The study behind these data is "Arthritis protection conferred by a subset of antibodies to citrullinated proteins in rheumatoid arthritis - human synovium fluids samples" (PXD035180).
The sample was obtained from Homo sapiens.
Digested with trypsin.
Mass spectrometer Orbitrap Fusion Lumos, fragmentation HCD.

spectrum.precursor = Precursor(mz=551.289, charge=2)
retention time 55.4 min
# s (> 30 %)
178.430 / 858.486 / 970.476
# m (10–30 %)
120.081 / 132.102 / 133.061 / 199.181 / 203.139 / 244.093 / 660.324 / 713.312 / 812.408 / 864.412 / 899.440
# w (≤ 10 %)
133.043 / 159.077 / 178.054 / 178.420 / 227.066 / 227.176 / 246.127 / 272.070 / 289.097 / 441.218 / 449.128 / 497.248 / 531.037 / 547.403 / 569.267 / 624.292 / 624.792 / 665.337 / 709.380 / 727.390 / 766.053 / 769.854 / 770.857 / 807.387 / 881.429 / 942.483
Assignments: 132.102 (y1 +I); 203.139 (y2 +A); 858.486 (y8); 244.093 (b2 +DQ); 497.248 (b4 +PR); 665.337 (b6 +PA); 812.408 (b7 +F); 899.440 (b8 +S); 970.476 (b9 +A); 227.066 (b2-NH3); 881.429 (b8-H2O); 441.218 (b8-H2O^2); 942.483 (a9); 159.077 (internal SA); 120.081 (Imm-F)
Assignment: DQPRPAFSAI [confident, 99%]
Elemental formula: C49H76N14O15
Share of listed intensity explained: 43%
Cleavages seen: 6 of 9
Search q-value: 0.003
Source protein: Complement C1q subcomponent subunit A (C1QA, P02745)
Residues: 111-120
Organism: Homo sapiens
Precursor neutral mass: 1100.563 Da
Specificity: one end was not made by the enzyme
Residues whose order the peaks leave open: D1-Q2, P3-R4, P5-A6